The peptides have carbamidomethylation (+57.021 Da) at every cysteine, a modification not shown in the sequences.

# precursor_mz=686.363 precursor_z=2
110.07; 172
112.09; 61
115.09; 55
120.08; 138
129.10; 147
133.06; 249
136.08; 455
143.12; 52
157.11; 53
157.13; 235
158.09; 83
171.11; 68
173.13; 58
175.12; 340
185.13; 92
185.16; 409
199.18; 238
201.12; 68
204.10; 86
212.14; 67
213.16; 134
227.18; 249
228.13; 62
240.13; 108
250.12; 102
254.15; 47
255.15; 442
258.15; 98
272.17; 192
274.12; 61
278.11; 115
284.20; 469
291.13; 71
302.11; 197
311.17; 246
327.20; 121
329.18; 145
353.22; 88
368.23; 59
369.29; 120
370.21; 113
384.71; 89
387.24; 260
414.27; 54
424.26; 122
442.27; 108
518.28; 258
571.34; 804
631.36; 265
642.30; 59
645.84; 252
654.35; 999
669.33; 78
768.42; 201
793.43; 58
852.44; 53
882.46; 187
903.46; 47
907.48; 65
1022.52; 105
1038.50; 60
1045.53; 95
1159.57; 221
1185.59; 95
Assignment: not identified

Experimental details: Species sampled: Neurospora crassa. Sample conditions: strain: FGSC 2489; genotype: wild type; medium: Vogel's salts, pre-grown on 2% sucrose; treatment: cellobiose; dose: 0.5%; time: 2 minute. Protease: trypsin. Instrument of acquisition: Q Exactive.